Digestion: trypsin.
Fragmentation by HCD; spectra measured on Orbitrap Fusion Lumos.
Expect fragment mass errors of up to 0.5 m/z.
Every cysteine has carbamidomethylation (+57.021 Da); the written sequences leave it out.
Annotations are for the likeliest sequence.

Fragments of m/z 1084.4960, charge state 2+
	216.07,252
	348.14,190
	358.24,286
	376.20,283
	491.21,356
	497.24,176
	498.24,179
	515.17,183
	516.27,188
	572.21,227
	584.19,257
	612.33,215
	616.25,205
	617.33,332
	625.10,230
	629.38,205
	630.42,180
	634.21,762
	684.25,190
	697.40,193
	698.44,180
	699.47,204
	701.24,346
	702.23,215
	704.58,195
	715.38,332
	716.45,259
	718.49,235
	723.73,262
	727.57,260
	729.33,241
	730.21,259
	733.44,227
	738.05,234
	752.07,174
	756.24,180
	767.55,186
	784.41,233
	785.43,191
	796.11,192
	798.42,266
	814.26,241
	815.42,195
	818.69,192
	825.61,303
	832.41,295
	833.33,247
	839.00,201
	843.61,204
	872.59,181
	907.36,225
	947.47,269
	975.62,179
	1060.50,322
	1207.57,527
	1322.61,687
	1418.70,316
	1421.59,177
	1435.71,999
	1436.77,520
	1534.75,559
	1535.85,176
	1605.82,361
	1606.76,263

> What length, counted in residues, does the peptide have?
19 amino acid residues.

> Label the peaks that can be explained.
y3 (376.20), y4 (491.21), y7 (833.33), y8 (947.47), y9 (1060.50), y10 (1207.57), y11 (1322.61), y12 (1435.71), y13 (1534.75), y14 (1605.82), b3 (348.14), b6 (634.21), b7 (733.44), y5-H2O (572.21), y12-NH3 (1418.70), b6-H2O (616.25), b6-NH3 (617.33), b7-H2O (715.38), y6 or y12 2+ (718.49), y12 M+1 (1436.77), y13 M+1 (1535.85), y14 M+1 (1606.76)

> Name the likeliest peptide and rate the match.
- TDMSQAVLDFLNDQVDKND (99%)

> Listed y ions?
y3, y4, y7, y8, y9, y10, y11, y12, y13 and y14.

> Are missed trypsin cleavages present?
Missed cleavages: 1; C-terminal to K17.

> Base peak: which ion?
m/z 1435.71: y12, the last 12 residues (LDFLNDQVDKND), charge 1+.